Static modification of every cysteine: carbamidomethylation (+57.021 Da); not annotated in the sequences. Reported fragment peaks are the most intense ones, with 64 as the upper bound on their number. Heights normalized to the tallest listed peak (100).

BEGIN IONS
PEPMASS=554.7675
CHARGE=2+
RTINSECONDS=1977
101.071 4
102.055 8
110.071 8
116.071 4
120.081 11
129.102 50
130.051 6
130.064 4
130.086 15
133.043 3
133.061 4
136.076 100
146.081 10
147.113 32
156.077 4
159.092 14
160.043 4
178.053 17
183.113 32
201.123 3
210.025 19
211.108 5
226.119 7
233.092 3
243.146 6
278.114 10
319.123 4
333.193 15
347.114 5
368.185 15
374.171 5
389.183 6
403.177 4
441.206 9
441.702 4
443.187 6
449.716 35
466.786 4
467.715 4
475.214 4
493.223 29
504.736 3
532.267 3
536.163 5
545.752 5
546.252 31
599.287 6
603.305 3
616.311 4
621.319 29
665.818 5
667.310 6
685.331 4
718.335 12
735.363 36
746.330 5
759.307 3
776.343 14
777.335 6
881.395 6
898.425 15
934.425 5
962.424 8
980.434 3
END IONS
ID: [Gln->pyro-Glu]-QVYNKCWK (secure, 99%)
Modifications: cyclisation to pyroglutamate on the N-terminus | Formula: C51H73N13O13S | Precursor error: +3.0 ppm | Share of listed intensity explained: 74% | Source protein: CD59 glycoprotein (CD59, P13987) | Protein positions: 59-66 | Taxon: Homo sapiens | Precursor neutral mass: 1107.520 Da | Order not fixed by the main ion series: Q1-V2
Annotated peaks: 101.071 -> Q immonium | 129.102 -> y1-H2O | 130.086 -> y1-NH3 | 133.043 -> C(cam) immonium | 136.076 -> Y immonium | 147.113 -> y1 | 159.092 -> W immonium | 183.113 -> a2 | 211.108 -> b2 | 243.146 -> int(NK) | 278.114 -> int(YN) | 333.193 -> y2 | 368.185 -> y5^2 | 374.171 -> b3 | 403.177 -> int(NKC) | 441.206 -> y6-NH3^2 | 449.716 -> y6^2 | 475.214 -> y3-H2O | 493.223 -> y3 | 546.252 -> prec-NH3^2 | 599.287 -> b5-NH3 | 603.305 -> y4-H2O | 616.311 -> b5 | 621.319 -> y4 | 718.335 -> y5-NH3 | 735.363 -> y5 | 759.307 -> b6-NH3 | 776.343 -> b6 | 881.395 -> y6-NH3 | 898.425 -> y6 | 934.425 -> a7 | 962.424 -> b7

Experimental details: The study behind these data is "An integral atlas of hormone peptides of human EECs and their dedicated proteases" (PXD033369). Derived from Homo sapiens. Sample conditions: genotype: wild type. Undigested sample; no protease applied. Instrument for these spectra: Orbitrap Exploris 480.